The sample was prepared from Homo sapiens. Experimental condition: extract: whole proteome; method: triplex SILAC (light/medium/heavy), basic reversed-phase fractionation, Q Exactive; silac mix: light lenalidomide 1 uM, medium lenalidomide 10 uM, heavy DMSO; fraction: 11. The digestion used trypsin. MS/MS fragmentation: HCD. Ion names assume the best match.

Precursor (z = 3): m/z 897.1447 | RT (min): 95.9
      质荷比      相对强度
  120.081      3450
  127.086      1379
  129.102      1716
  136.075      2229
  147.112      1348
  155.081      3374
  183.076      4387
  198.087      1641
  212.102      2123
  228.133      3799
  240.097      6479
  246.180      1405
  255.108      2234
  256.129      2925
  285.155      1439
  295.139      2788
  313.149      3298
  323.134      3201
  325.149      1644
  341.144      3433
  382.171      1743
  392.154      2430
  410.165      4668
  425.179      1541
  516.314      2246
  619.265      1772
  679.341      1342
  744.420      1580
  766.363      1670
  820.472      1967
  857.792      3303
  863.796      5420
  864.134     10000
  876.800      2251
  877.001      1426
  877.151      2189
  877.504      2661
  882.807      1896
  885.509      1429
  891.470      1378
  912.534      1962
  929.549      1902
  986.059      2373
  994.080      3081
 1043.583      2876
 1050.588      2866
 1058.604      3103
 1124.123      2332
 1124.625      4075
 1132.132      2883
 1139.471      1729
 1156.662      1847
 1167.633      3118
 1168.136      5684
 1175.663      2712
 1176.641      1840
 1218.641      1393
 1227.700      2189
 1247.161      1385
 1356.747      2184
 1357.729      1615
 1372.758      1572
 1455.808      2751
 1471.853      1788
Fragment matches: F immonium at 120.081, y1-H2O at 129.102, y1 at 147.112, b2 at 198.087, y2 at 246.180, b3 at 255.108, int PGT at 256.129, int LNG at 285.155, b5-H2O at 425.179, y5 at 516.314, int PGTSFE at 619.265, y7 at 744.420, y16²⁺ at 820.472, y25³⁺ at 863.796, y25³⁺ M+1 at 864.134, y17²⁺ at 877.001, y17²⁺ M+1 at 877.504, precursor-NH3³⁺ at 891.470, y18²⁺ at 912.534, y9 at 929.549, y19²⁺ at 986.059, y10 at 1043.583, y20²⁺ at 1050.588, y21²⁺ at 1124.123, y21²⁺ M+1 at 1124.625, y11 at 1156.662, y22²⁺ at 1167.633, y22²⁺ M+1 at 1168.136, y12 at 1227.700, y13 at 1356.747, y14 at 1455.808
Best hit: (carb)-GPGTSFEFALAIVEALNGKEVAAQVK - 99%
Elemental formula: C121H193N31O38 | Monoisotopic mass: 2688.4123 Da | Source protein: Parkinson disease protein 7 (PARK7, Q99497) | Protein positions: 157-182 | Protein's organism: Homo sapiens | Precursor neutral mass: 2688.412 Da | Stretches of unproven order: A11-I12, G18-K19, E20-V21, A22-Q24